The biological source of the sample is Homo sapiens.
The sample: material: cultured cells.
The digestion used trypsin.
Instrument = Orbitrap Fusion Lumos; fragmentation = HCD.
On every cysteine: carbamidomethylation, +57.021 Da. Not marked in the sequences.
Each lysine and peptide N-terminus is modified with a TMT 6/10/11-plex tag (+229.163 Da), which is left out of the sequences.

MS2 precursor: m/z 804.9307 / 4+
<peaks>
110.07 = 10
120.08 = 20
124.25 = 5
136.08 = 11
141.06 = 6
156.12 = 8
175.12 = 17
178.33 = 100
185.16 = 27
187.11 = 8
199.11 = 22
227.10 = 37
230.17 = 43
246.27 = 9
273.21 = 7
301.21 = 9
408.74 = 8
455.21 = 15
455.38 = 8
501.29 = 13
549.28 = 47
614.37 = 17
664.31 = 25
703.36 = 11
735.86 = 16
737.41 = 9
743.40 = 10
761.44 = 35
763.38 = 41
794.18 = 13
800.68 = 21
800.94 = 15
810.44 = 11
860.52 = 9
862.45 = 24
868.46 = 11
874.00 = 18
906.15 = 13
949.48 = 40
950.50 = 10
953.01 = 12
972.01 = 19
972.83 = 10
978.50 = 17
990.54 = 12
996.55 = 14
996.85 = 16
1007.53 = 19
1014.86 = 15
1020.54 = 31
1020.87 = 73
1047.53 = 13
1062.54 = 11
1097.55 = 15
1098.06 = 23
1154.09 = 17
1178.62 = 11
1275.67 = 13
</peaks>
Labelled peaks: 175.12 y1+ +R, 735.86 y10++, 972.01 y12++ +KD, 1007.53 y13++ +A, 743.40 y15+++ +TI, 868.46 y18+++ +FVE, 906.15 y19+++ +L, 972.83 y21+++ +AE, 301.21 b1+ +A, 501.29 b3+ +AE, 614.37 b4+ +L, 761.44 b5+ +F, 860.52 b6+ +V, 874.00 b12++, 1014.86 b21+++, 273.21 a1+, 800.68 p-NH3++++, 120.08 imm F, 136.08 imm Y, 230.17 intact tag
Suggested sequence: AAELFVETIAKDAYCCAQQGKR
Confidence in the match: 0.90
Alternatives: none close
Error: -3.2 ppm; Intensity explained: 30%; Backbone bonds with an ion: 10 of 21; Source protein: DNA polymerase epsilon subunit 4 (POLE4, Q9NR33); Residues: 70-91; Order not fixed by the main ion series: A2-E3, T8-I9, K11-D12, A13-K21